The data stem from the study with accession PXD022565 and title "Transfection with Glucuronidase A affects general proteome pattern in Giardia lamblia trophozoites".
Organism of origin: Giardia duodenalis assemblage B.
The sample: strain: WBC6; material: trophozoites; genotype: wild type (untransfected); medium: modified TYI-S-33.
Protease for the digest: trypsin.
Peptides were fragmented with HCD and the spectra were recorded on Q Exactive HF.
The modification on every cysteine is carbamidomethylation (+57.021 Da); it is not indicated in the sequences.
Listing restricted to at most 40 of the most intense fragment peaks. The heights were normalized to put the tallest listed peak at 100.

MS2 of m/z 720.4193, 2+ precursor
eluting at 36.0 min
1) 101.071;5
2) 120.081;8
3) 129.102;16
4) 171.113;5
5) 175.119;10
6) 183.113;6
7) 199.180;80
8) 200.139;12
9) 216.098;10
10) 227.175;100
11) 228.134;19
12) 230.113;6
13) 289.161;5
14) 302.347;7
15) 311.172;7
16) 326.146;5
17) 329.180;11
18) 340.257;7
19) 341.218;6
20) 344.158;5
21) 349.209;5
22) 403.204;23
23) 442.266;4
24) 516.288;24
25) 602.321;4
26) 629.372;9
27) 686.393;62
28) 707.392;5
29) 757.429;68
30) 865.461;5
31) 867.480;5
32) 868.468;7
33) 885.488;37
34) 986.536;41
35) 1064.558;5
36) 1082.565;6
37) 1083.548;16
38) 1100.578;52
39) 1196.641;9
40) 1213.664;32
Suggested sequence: ILLNTQAGLINNR
Certainty: confident, 99%
Theoretical neutral mass: 1438.8256 Da; Intensity explained: 91%; Cleavages seen: 11 of 12; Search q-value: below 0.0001; Measured neutral mass: 1438.824 Da; Stretches of unproven order: none
Fragment matches:
  175.119 y1
  289.161 y2
  403.204 y3
  516.288 y4
  629.372 y5
  686.393 y6
  757.429 y7
  885.488 y8
  986.536 y9
  1100.578 y10
  1213.664 y11
  227.175 b2
  340.257 b3
  868.468 y8-NH3
  1082.565 y10-H2O
  1083.548 y10-NH3
  1196.641 y11-NH3
  199.180 a2
  171.113 internal GL
  200.139 internal LN-CO
  216.098 internal NT
  228.134 internal LN
  230.113 internal TQ
  311.172 internal LNT-H2O
  326.146 internal NTQ-H2O
  329.180 internal LNT
  341.218 internal LLN
  344.158 internal NTQ
  442.266 internal LLNT
  101.071 Imm-Q